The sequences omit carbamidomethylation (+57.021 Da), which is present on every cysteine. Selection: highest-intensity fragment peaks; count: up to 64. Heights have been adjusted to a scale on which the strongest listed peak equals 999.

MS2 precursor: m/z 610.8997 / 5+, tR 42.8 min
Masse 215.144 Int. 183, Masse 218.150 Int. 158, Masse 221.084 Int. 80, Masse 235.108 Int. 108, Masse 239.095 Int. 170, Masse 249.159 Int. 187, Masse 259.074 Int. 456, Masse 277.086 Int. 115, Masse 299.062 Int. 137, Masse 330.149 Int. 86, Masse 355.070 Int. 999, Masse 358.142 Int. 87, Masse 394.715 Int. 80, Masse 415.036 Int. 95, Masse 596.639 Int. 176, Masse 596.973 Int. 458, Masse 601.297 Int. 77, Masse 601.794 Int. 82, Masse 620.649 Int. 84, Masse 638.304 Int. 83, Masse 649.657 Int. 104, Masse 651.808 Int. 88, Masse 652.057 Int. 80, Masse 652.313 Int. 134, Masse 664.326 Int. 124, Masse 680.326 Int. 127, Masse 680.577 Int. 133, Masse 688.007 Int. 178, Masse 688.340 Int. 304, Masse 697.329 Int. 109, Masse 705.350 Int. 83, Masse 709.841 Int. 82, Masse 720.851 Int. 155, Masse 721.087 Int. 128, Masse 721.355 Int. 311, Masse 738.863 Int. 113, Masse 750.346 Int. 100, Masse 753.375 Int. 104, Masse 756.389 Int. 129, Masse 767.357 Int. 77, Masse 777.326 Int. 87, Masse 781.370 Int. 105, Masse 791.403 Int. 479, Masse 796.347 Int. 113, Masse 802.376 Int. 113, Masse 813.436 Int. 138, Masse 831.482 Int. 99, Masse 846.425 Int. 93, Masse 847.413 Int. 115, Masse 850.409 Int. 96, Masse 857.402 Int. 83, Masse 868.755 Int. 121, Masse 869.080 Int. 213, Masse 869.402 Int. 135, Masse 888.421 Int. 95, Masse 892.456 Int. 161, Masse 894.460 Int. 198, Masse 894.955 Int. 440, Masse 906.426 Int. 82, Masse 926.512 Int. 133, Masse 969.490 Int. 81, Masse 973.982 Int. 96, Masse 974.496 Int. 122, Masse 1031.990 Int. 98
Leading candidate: VAYLAQHAFHHIEDHM[+15.9949]NKTPNEYIR (probable)
PTMs: oxidation on M16; Error: +0.1 ppm; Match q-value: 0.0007; Protein match: Elongation factor 3 (Esi_0003_0273, D7FW62); Position in protein: 731-755; Organism: Ectocarpus siliculosus; Order not shown by the fragments: V1-Y3, L4-Q6, H7-H10, I12-E13, H15-K18, P20-R25
Assigned peaks: 791.403 = y6 | 892.456 = y7 | 709.841 = y11^2 | 767.357 = y12^2 | 888.421 = y14^2 | 638.304 = y15^3 | 802.376 = y19^3 | 906.426 = y22^3

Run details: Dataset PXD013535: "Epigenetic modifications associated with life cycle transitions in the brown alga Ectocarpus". The sample was sourced from Ectocarpus siliculosus. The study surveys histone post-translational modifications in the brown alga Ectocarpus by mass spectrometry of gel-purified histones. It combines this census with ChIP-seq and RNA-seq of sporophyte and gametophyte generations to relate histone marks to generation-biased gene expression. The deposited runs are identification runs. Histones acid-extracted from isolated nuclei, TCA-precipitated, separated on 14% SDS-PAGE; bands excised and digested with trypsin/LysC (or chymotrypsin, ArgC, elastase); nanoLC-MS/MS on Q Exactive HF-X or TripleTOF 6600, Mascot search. Recorded for this sample: strain: Ec32; material: histones from isolated nuclei; extract: acid-extracted histones, SDS-PAGE gel band, protease digest. Proteins were cut into peptides with trypsin. The instrument in this experiment was Q Exactive HF-X; ions were fragmented by HCD.